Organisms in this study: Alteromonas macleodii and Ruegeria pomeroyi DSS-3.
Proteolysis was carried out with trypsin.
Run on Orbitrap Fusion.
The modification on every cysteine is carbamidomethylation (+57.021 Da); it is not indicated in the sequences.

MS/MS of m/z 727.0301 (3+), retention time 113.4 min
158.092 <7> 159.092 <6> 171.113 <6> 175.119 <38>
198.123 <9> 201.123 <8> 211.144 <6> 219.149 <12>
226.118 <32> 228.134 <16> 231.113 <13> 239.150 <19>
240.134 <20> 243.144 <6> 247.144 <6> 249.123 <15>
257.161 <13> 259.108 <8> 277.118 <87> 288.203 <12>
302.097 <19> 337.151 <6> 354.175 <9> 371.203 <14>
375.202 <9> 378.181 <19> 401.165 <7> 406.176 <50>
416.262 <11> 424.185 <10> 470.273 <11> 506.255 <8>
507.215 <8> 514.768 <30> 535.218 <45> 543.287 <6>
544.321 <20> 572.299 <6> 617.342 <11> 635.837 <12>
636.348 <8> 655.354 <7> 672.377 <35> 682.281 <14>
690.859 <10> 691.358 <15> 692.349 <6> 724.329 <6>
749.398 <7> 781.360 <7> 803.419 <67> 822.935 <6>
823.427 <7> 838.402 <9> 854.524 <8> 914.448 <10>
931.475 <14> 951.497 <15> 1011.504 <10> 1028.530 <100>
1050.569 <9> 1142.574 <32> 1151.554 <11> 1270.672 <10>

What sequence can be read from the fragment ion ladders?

The 3+ precursor at m/z 727.0301 corresponds to a neutral mass of 2178.068 Da.

Beginning at water plus a proton (19.018), read the y ions from the C-terminus:
y1 175.119: +156.101 = R
y2 288.203: +113.084 = L/I
y3 416.262: +128.059 = Q
y4 544.321: +128.059 = Q
y5 672.377: +128.056 = Q
y6 803.419: +131.042 = M
y7 931.475: +128.056 = Q
y8 1028.530: +97.055 = P
y9 1142.574: +114.044 = N
y10 1270.672: +128.098 = K
Intact peptide (MH+) less the final y ion: 908.40 = a stretch that the mass alone does not identify

We read the b series from the N-terminus, starting from a proton (1.007):
b2 259.108: +258.101 = a mass that would fit E + E
b3 406.176: +147.068 = F
b4 535.218: +129.042 = E
b5 682.281: +147.063 = F
b6 781.360: +99.079 = V
b? 1151.554: +370.194 = a stretch that the mass alone does not identify

Given the precursor mass, the b ion at 781.360 and the y ion at 1270.672 break bonds that are 128.05 apart: Q

That gives <gap 258.101>FEFVQKNPQMQQQLR; these steps do not settle the rest. Any L could be I.

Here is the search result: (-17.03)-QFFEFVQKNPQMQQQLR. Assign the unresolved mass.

The gap of 258.101 is (-17.03)-QF, calculated 258.100.
The peptide's calculated mass is 2178.068 Da.

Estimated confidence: almost certain
Fragment ions: y1 +R 175.12 | y2 +L 288.20 | y3 +Q 416.26 | y4 +Q 544.32 | y5 +Q 672.38 | y6 +M 803.42 | y7 +Q 931.48 | y8 +P 1028.53 | y8++ 514.77 | y9 +N 1142.57 | y10 +K 1270.67 | y10++ 635.84 | y12++ +VQ 749.40 | y13++ +F 822.94 | b2 +(-17.03)-QF 259.11 | b3 +F 406.18 | b4 +E 535.22 | b5 +F 682.28 | b6 +V 781.36 | b9 +QKN 1151.55 | y1-NH3 158.09 | y5-NH3 655.35 | y7-NH3 914.45 | y8-NH3 1011.50 | y8-NH3++ 506.26 | y11-NH3++ 691.36 | a2 231.11 | a3 378.18 | internal PQ-CO 198.12 | internal FV-CO 219.15 | internal PQ 226.12 | internal VQ 228.13 | internal KN 243.14 | internal FV 247.14 | internal FE-CO 249.12 | internal QK 257.16 | internal FE 277.12 | internal QKN 371.20 | internal FVQ 375.20 | internal FFE 424.19 | internal VQKN 470.27